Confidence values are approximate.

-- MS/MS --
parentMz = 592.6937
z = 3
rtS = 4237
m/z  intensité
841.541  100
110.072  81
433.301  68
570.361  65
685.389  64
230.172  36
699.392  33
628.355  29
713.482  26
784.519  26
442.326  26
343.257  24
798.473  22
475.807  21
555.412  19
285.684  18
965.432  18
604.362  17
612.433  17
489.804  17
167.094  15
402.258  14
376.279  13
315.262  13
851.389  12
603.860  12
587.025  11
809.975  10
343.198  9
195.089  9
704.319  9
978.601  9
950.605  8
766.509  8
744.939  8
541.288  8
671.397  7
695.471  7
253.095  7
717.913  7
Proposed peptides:
  [TMT6plex]-IVLGTAGHIDHGK[TMT6plex], probability 0.99
Molecular formula: C74[13C]8H136N20[15N]2O21
Monoisotopic mass: 1775.0459 Da
Precursor error: +7.5 ppm
Intensity explained: 80%
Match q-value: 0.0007
From protein: Selenocysteine-specific elongation factor (Dhaf_4266, B8FUK1)
Location: 4-16
Protein's organism: Desulfitobacterium hafniense
Precursor neutral mass: 1775.059 Da
Residues the ladder does not order: none
Fragment annotation:
110.072 → imm. H
167.094 → GH-CO internal
195.089 → GH internal
230.172 → cleaved tag
253.095 → DH internal
285.684 → y3++
315.262 → a1
343.198 → y4++
343.257 → b1
376.279 → y1
433.301 → y2
442.326 → b2
489.804 → b8++
555.412 → b3
570.361 → y3
603.860 → b10++
604.362 → b10++ isotope
612.433 → b4
685.389 → y4
695.471 → b5-H2O
713.482 → b5
766.509 → b6-H2O
784.519 → b6
798.473 → y5
841.541 → b7
950.605 → a8
978.601 → b8

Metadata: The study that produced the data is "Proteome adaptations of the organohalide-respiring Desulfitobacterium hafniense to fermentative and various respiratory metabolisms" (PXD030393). Organism(s): Desulfitobacterium hafniense DCB-2. The sample: strain: DCB-2; material: cells; extract: OFF-Gel peptide fraction; fraction: 10. Digestion enzyme: trypsin. Fragment spectra were generated by HCD and measured on Orbitrap Fusion Lumos.